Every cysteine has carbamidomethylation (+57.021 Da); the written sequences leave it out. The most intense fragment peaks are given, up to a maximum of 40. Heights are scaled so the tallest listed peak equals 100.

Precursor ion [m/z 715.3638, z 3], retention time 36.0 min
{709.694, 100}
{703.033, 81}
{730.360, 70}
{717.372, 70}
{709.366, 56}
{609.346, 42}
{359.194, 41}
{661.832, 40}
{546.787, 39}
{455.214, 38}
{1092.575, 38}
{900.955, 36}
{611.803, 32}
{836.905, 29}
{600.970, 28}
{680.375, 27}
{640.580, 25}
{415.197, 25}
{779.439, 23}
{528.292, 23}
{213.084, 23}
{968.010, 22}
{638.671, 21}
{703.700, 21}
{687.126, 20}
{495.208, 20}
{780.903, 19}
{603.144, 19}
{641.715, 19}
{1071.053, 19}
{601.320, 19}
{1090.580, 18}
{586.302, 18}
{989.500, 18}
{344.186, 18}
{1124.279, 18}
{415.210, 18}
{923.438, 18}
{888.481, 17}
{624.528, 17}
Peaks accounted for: {"y3 +PSR": 359.194, "y5 +HL": 609.346, "y6 +A": 680.375, "y7 +V": 779.439, "y10 +PTD": 1092.575, "y10(2+)": 546.787, "y12(2+) +TE": 661.832, "y13(2+) +H": 730.360, "y16(2+) +ELV": 900.955, "y16(3+)": 600.970, "y17(3+) +I": 638.671, "b5": 586.302, "b15(2+)": 836.905, "b2-H2O": 213.084, "b4-H2O": 455.214, "p-H2O(3+)": 709.366, "p-NH3(3+)": 709.694}
ID: ETIELVHTEPTDVAHLPSR
How sure: very strong
Modified residues: none | Molecular formula: C93H150N26O32 | Theoretical neutral mass: 2143.0909 Da | Neutral mass: 2143.070 Da | Stretches of unproven order: E1-T2, E4-L5, T8-E9, P10-D12, P17-R19

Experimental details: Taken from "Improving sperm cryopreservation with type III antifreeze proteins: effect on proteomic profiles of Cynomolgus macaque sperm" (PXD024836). Experimental condition: organism: Macaca fascicularis; material: sperm. Digestion: trypsin. Measurements were performed with timsTOF Pro as the instrument.